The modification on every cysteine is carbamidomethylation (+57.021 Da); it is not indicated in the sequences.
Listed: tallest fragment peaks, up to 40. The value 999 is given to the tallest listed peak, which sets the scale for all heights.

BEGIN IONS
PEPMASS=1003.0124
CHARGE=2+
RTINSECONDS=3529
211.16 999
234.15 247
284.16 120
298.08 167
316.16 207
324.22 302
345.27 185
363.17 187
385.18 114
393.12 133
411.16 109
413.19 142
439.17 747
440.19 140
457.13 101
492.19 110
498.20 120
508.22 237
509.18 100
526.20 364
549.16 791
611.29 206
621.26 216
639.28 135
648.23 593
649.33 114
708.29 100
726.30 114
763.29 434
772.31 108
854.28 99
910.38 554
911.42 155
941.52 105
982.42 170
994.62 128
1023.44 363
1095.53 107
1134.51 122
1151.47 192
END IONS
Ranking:
1. PLLDSLSQQIFDVGEESK: confident
Formula: C88H141N21O32 | Calculated mass: 2004.0052 Da | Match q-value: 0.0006 | Protein match: Uncharacterized oxidoreductase YfjR (yfjR, O34969) | Protein positions: 148-165 | Precursor neutral mass: 2004.010 Da
Peak identities:
211.16 → b2
234.15 → y2
324.22 → b3
363.17 → y3
411.16 → a4
439.17 → b4
440.19 → b4+i
492.19 → y4
498.20 → a5
508.22 → b5-18
509.18 → b5-18+i
526.20 → b5
549.16 → y5
611.29 → a6
621.26 → b6-18
639.28 → b6
648.23 → y6
649.33 → y6+i
708.29 → b7-18
726.30 → b7
763.29 → y7
854.28 → b8
910.38 → y8
911.42 → y8+i
982.42 → b9
1023.44 → y9
1095.53 → b10
1134.51 → y10-17
1151.47 → y10

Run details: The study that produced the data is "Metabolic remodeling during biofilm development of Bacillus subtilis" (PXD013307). The sample was taken from Bacillus subtilis subsp. subtilis NCIB 3610 = ATCC 6051 = DSM 10. Sample conditions: strain: NCIB 3610; material: pellicle biofilm cells; time: 28 h. Peptides were produced with trypsin as the protease. Frag. method: HCD. Fragments were measured at unit resolution, so match them within 0.5 m/z.